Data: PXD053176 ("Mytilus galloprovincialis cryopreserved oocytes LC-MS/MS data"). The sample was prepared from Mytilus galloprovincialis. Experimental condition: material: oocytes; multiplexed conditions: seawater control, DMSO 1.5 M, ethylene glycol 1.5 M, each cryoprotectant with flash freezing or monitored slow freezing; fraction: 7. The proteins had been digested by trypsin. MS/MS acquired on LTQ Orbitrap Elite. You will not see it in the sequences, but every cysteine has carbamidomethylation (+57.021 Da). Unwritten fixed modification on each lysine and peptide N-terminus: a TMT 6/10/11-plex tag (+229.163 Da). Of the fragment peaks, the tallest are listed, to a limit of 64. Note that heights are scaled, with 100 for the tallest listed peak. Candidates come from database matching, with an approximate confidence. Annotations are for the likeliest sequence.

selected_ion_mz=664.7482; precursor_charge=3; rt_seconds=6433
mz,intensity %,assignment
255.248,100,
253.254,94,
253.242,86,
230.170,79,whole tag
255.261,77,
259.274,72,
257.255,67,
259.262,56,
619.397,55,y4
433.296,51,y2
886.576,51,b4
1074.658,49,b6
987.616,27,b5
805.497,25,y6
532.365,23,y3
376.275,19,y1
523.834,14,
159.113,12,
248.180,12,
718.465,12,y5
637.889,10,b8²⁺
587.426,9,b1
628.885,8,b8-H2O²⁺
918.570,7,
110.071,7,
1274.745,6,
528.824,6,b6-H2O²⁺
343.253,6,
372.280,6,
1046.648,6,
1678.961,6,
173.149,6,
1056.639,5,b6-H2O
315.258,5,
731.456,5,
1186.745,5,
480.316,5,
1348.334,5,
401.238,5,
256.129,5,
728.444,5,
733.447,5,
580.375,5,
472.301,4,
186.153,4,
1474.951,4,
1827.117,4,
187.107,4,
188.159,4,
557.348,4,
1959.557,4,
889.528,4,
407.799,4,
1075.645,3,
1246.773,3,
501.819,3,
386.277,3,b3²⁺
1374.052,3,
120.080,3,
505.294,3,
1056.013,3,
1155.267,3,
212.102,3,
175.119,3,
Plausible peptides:
- KALDTSISVSVGK	99%
Chemical formula: C80[13C]12H161N18[15N]3O26
Calculated monoisotopic mass: 1991.2235 Da
Intensity explained: 36%
Observed mass: 1991.223 Da
Order not fixed by the main ion series: A2-L3